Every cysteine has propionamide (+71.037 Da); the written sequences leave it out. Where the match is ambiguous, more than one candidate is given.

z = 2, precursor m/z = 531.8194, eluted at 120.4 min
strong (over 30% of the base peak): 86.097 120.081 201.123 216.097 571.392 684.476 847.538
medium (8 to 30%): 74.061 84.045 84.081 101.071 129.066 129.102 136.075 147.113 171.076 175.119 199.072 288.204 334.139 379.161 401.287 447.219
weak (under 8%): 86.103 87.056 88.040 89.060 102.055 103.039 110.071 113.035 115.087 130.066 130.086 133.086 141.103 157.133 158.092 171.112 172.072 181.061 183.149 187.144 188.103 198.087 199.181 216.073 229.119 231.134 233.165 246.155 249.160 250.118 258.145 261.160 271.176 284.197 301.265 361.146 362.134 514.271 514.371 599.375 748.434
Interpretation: TNYLGLILR
Confidence: very high
Mods: none | Calculated mass: 1061.6233 Da | Mass error: +0.9 ppm | Matched intensity: 62% | Bonds covered: 7 of 8 | Protein: Ycf80 (ycf80, R9ZTZ5) | Residues: 466-474 | Precursor neutral mass: 1061.624 Da | Order not fixed by the main ion series: T1-N2
What each peak is: y1 +R 175.119, y2 +L 288.204, y3 +I 401.287, y4 +L 514.371, y5 +G 571.392, y6 +L 684.476, y7 +Y 847.538, b2 +TN 216.097, b3 +Y 379.161, y1-NH3 158.092, y2-NH3 271.176, b2-H2O 198.087, b2-NH3 199.072, b3-H2O 361.146, b3-NH3 362.134, a1 74.061, a2 188.103, int. LG 171.112, int. LGL 284.197, imm(L/I) 86.097, imm(N) 87.056, imm(Y) 136.075

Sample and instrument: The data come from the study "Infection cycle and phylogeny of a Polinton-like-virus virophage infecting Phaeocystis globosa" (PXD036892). Experimental condition: method: Q Exactive HF. enzyme=trypsin. Dissociation method: HCD.